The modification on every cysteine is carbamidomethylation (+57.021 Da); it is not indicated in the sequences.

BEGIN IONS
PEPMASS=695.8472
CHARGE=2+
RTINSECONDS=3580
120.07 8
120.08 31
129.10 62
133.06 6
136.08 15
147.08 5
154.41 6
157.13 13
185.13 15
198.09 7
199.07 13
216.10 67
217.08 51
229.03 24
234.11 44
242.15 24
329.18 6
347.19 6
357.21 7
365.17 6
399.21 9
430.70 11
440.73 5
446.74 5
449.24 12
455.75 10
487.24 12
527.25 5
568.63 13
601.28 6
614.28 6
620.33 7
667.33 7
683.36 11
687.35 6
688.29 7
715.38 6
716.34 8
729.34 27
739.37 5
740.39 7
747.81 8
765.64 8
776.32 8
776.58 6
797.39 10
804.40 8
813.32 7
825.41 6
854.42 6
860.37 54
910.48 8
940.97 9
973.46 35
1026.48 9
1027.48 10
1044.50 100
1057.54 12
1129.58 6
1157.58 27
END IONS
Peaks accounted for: [(234.11, "y2+"), (347.19, "y3+"), (357.21, "b3+"), (601.28, "b5+"), (729.34, "b6+"), (365.17, "b6++"), (860.37, "b7+"), (430.70, "b7++"), (973.46, "b8+"), (487.24, "b8++"), (1044.50, "b9+"), (1157.58, "b10+"), (216.10, "y2-H2O+"), (217.08, "y2-NH3+"), (329.18, "y3-H2O+"), (1026.48, "b9-H2O+"), (1027.48, "b9-NH3+"), (157.13, "internal LA-CO"), (185.13, "internal LA"), (242.15, "internal IQ")]
Top candidate: KEVDEQMLAIQS
Estimated confidence: confident
Next best: none found
PTMs: none
Elemental formula: C58H99N15O22S
Precursor mass error: -0.8 ppm
Share of listed intensity explained: 57%
Cleavages seen: 7 of 11
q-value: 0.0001
Neutral mass: 1389.680 Da
Order not shown by the fragments: K1-V3, D4-E5, Q11-S12

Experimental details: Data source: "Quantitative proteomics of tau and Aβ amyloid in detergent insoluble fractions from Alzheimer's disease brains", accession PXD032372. Sample organism: Homo sapiens. Sample conditions: material: frontal cortex; clinical group: Alzheimer's disease. Enzyme used for proteolysis: Lys-N. These are HCD spectra acquired on Orbitrap Eclipse.